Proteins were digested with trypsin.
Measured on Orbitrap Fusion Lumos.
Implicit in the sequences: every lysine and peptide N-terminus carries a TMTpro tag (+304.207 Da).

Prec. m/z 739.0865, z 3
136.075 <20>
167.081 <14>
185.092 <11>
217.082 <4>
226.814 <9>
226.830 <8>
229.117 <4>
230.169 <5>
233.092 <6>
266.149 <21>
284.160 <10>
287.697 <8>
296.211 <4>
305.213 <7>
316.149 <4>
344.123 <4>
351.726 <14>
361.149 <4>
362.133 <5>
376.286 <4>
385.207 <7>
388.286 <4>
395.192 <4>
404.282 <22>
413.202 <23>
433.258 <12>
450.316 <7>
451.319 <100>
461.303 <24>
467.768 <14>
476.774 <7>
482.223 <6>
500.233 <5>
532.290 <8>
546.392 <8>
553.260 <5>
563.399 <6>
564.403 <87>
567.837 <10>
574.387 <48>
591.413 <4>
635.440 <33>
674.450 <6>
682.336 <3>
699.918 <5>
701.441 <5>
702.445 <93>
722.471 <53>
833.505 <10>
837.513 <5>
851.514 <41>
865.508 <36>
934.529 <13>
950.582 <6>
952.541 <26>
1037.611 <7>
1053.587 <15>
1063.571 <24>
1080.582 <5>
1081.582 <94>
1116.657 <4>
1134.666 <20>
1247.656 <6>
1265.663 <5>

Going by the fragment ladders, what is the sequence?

Neutral precursor mass: 2214.238 Da, from m/z 739.0865 at charge 3+.

y ladder, read from the C-terminal end, beginning with water plus a proton (19.018):
y1 451.319: +432.301 = K(+304.21)
y2 564.403: +113.084 = L/I
y3 635.440: +71.037 = A
y4 722.471: +87.031 = S
y5 851.514: +129.043 = E
y6 950.582: +99.068 = V
y7 1037.611: +87.029 = S
y8 1134.666: +97.055 = P
From: last y ion; to: whole peptide (MH+); difference: 1080.58 = an unresolved gap

b ions read from the N-terminal end; the starting point is a proton (1.007):
b1 404.282: +403.275 = V with the terminal +304.21
b2 461.303: +57.021 = G
b3 574.387: +113.084 = L/I
b4 702.445: +128.058 = Q
b5 865.508: +163.063 = Y
b6 952.541: +87.033 = S
b7 1081.582: +129.041 = E
b9 1265.663: +184.081 = a gap (could be P + S, in either order)

The peptide comes out as VGLQYSEPSVESALK, calculated mass 2214.239 Da. The masses do not tell L from I, so that choice is not read from the ladders.

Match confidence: 99%
Fragment assignments: 451.32 [y_1 +K]; 564.40 [y_2 +L]; 635.44 [y_3 +A]; 722.47 [y_4 +S]; 851.51 [y_5 +E]; 950.58 [y_6 +V]; 1037.61 [y_7 +S]; 1134.67 [y_8 +P]; 567.84 [y_8^2]; 404.28 [b_1 +V]; 461.30 [b_2 +G]; 574.39 [b_3 +L]; 702.45 [b_4 +Q]; 865.51 [b_5 +Y]; 952.54 [b_6 +S]; 1081.58 [b_7 +E]; 1265.66 [b_9 +PS]; 833.51 [y_5-H2O]; 1116.66 [y_8-H2O]; 934.53 [b_6-H2O]; 1063.57 [b_7-H2O]; 1247.66 [b_9-H2O]; 376.29 [a_1]; 546.39 [a_3]; 674.45 [a_4]; 837.51 [a_5]; 1053.59 [a_7]; 167.08 [internal PS-H2O]; 185.09 [internal PS]; 217.08 [internal SE]; 229.12 [internal VE]; 266.15 [internal PSV-H2O]; 284.16 [internal PSV]; 316.15 [internal SVE]; 413.20 [internal EPSV]; 500.23 [internal PSVES]; 136.08 [immonium Y]; 305.21 [cleaved tag]